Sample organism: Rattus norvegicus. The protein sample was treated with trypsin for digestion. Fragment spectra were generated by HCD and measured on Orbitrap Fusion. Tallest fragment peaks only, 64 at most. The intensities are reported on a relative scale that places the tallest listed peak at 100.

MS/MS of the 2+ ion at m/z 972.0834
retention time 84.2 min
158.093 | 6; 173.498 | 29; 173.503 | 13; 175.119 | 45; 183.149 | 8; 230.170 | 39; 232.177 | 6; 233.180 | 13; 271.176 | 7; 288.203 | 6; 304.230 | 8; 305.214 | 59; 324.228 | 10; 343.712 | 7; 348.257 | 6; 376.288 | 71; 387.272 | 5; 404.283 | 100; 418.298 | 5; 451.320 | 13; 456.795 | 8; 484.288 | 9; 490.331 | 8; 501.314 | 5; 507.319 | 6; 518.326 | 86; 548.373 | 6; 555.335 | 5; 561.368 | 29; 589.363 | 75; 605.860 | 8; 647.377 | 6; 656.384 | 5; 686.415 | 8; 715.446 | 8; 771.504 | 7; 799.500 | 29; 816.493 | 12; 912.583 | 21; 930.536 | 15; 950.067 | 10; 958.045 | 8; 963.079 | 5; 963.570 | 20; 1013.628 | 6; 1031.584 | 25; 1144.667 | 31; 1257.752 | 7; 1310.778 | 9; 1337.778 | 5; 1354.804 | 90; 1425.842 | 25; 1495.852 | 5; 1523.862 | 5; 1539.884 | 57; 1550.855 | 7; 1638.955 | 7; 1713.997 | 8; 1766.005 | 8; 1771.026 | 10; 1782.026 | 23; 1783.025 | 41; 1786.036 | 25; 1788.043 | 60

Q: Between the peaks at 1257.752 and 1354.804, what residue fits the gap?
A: A residue mass of 97.053, that of proline (P), matches the observed gap of 97.052.

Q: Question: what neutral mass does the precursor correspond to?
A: M = (m/z − 1.00728) × 2 = 1942.152 Da.

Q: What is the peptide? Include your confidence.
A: (+304.21)-VNAPILTNTTLNVIR, probability 99%

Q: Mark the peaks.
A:
175.119	y1 +R
288.203	y2 +I
387.272	y3 +V
501.314	y4 +N
715.446	y6 +TL
816.493	y7 +T
930.536	y8 +N
1031.584	y9 +T
1144.667	y10 +L
1257.752	y11 +I
1354.804	y12 +P
1425.842	y13 +A
1539.884	y14 +N
404.283	b1 +(+304.21)-V
518.326	b2 +N
589.363	b3 +A
686.415	b4 +P
799.500	b5 +I
912.583	b6 +L
1013.628	b7 +T
158.093	y1-17
271.176	y2-17
484.288	y4-17
1337.778	y12-17
376.288	a1
490.331	a2
561.368	a3
771.504	a5
963.079	parent-18^2
963.570	parent-17^2
324.228	internal PIL
305.214	whole tag

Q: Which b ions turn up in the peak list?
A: b1, b2, b3, b4, b5, b6 and b7.

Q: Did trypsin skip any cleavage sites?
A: Zero missed sites.

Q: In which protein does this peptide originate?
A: Syndetin (Vps50, F1LSG8), residues 602 to 616; the same sequence is also encoded elsewhere (other genes: 2).

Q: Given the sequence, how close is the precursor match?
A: Against the calculated m/z of 972.0841, the error is -0.7 ppm.